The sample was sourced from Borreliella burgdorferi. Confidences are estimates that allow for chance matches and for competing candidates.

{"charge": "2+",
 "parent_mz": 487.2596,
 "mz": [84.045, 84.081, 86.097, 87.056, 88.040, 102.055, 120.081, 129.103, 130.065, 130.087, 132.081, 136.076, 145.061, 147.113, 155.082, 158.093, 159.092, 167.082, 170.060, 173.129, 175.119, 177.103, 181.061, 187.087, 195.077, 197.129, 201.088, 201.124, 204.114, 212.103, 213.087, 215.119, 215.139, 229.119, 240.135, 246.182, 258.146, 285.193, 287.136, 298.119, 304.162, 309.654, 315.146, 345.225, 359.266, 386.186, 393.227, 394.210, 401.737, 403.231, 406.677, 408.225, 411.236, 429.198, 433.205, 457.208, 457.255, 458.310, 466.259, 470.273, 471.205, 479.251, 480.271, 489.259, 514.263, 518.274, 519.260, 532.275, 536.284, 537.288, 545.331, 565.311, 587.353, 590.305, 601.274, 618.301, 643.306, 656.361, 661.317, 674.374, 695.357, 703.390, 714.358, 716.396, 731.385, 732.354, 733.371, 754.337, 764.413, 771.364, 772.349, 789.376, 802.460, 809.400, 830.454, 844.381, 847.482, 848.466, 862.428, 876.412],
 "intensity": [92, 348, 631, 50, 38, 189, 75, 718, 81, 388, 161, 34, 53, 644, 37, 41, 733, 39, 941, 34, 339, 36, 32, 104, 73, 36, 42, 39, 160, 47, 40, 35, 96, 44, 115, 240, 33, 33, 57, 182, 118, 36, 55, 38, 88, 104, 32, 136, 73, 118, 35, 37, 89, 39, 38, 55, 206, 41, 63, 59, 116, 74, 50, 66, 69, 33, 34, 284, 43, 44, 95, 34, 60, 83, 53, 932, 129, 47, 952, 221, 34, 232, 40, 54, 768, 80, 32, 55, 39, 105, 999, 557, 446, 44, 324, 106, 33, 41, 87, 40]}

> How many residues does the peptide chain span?
It contains 8 residues.

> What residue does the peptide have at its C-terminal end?
K (lysine).

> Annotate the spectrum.
mz,ion
147.113,y1 +K
246.182,y2 +V
359.266,y3 +L
545.331,y5 +AD
674.374,y6 +E
401.737,y7^2 +K
429.198,b3 +[+42.0106]-EKE
129.103,y1-18
130.087,y1-17
656.361,y6-18
393.227,y7-17^2
809.400,b7-18
84.045,imm E-18
84.081,imm K-17
86.097,imm L/I
88.040,imm D
102.055,imm E

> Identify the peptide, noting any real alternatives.
1) [+42.0106]-EKEADLVK (0.90)

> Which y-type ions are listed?
y1, y2, y3, y5, y6 and y7.

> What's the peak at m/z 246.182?
The peak at m/z 246.182 is y2: the last 2 residues (VK), charge 1+.